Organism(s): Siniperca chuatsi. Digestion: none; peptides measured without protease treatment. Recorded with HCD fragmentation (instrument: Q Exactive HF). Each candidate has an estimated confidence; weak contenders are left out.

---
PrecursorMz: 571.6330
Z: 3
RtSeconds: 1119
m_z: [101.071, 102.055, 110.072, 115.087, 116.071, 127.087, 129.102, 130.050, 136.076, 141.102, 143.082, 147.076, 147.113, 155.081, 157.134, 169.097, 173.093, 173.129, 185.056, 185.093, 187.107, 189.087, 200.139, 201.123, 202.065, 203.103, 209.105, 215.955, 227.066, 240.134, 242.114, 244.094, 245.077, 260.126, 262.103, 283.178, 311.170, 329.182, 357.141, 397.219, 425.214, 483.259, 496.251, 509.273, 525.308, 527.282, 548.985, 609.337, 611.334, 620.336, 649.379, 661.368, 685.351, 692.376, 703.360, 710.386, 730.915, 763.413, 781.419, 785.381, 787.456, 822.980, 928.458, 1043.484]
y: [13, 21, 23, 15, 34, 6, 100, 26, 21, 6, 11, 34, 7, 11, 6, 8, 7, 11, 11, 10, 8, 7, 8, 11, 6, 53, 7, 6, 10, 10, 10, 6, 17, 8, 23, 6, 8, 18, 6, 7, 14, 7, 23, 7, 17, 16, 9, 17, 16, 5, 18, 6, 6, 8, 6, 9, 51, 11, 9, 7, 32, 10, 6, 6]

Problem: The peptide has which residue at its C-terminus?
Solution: S (serine).

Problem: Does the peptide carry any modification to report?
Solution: None.

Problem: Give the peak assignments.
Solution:
| m/z | ion |
|---|---|
| 203.103 | y(2) +PS |
| 260.126 | y(3) +G |
| 703.360 | y(7) |
| 189.087 | b(2) +ST |
| 425.214 | b(4) +VH |
| 496.251 | b(5) +A |
| 609.337 | b(6) +I |
| 710.386 | b(7) +T |
| 781.419 | b(8) +A |
| 620.336 | b(12)^2+ |
| 185.093 | y(2)-18 |
| 242.114 | y(3)-18 |
| 357.141 | y(4)-18 |
| 685.351 | y(7)-18 |
| 692.376 | b(7)-18 |
| 763.413 | b(8)-18 |
| 611.334 | b(12)-18^2+ |
| 661.368 | b(13)-17^2+ |
| 397.219 | a(4) |
| 101.071 | imm Q |
| 110.072 | imm H |

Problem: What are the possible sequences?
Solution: STVHAITATQKTVDGPS (99%)

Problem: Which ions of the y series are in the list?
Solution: y2, y3 and y7.